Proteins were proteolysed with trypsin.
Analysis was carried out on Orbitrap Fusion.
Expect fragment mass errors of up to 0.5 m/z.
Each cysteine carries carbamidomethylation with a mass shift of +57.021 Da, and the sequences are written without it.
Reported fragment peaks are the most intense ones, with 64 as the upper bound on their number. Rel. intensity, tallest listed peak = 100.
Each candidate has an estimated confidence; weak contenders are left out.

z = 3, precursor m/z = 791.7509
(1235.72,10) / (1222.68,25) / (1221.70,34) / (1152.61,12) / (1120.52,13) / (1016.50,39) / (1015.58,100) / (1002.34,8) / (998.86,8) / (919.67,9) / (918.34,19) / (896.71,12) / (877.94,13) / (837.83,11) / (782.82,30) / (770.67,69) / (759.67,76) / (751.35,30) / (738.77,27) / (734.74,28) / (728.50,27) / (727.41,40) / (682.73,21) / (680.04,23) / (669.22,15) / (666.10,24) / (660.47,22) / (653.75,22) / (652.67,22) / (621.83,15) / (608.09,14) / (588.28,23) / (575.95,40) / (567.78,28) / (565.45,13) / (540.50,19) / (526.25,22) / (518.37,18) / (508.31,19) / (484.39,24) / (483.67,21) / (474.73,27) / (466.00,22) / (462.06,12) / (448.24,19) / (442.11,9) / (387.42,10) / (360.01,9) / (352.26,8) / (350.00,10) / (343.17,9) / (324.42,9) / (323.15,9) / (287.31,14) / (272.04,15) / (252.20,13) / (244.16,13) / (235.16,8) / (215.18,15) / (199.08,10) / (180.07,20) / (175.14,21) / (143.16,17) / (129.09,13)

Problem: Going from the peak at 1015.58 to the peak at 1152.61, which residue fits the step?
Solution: A difference of 137.03 is observed; it matches histidine (H), residue mass 137.06.

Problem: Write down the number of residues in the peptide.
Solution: The peptide is 23 residues long.

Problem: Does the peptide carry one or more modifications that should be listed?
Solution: No, none to report.

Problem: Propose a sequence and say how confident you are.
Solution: RLTGHQTTALAAHPGASNTELAR
Posterior probability: 99%

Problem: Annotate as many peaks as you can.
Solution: {"175.14": "y1", "352.26": "y6++", "918.34": "y9", "1015.58": "y10", "508.31": "y10++", "1152.61": "y11", "1002.34": "y20++", "565.45": "b5", "483.67": "b9++", "540.50": "b10++", "575.95": "b11++", "1221.70": "b12", "680.04": "b13++", "252.20": "b2-H2O", "129.09": "a1", "343.17": "a3", "1016.50": "y10 13C", "1222.68": "b12 13C"}

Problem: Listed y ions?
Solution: y1, y6, y9, y10, y11 and y20.

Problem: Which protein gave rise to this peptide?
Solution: Short-chain dehydrogenase/reductase SDR (MSMEI_0857, I7FX58), residues 193 to 215.

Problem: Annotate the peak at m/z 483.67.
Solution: The ion b9++ accounts for m/z 483.67: the first 9 residues (RLTGHQTTA), charge 2+.